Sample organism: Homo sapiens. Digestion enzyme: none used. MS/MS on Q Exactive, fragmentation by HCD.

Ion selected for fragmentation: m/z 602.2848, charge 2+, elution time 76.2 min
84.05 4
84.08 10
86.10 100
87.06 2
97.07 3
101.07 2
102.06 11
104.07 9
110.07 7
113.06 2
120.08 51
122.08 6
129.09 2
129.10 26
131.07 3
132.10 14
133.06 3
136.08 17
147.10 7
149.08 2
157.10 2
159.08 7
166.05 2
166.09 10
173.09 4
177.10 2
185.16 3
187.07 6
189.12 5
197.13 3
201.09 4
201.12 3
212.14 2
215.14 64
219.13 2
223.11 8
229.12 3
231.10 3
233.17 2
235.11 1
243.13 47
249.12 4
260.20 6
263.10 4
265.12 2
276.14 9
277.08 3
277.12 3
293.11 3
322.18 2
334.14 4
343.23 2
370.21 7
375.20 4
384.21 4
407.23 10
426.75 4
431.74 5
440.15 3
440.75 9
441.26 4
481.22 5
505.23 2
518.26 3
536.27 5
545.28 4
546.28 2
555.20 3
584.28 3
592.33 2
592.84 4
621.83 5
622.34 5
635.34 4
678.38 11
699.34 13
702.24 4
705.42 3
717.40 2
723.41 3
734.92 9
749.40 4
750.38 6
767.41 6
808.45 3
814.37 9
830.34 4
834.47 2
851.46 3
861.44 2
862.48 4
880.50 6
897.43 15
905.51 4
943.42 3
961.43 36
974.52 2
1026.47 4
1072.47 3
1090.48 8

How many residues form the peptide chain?
The peptide is 9 residues long.

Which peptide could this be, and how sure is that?
LEFDYEM[Oxidation]KL - 0.99

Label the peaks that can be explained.
84.05 (imm(E-H2O)); 84.08 (imm(K-NH3)); 86.10 (imm(L/I)); 102.06 (imm(E)); 120.08 (imm(F)); 132.10 (y1); 136.08 (imm(Y)); 215.14 (a2); 235.11 (internal FD-CO); 243.13 (b2); 249.12 (internal EF-CO); 260.20 (y2); 263.10 (internal FD); 265.12 (internal YE-CO); 276.14 (internal M[Oxidation]K); 277.08 (internal EM[Oxidation]); 277.12 (internal EF); 293.11 (internal YE); 343.23 (y3-CH4SO); 407.23 (y3); 440.15 (internal YEM[Oxidation]); 481.22 (y7^2+); 505.23 (b4); 518.26 (y4-H2O); 536.27 (y4); 635.34 (y5-CH4SO); 699.34 (y5); 814.37 (y6); 897.43 (y7-CH4SO); 943.42 (y7-H2O); 961.43 (y7); 1026.47 (y8-CH4SO); 1072.47 (b8); 1090.48 (y8)

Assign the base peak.
The ion imm(L/I) accounts for m/z 86.10: the immonium ion of leucine or isoleucine.

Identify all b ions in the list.
b2, b4 and b8.

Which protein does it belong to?
Sister chromatid cohesion protein DCC1 (DSCC1, Q9BVC3), residues 198 to 206.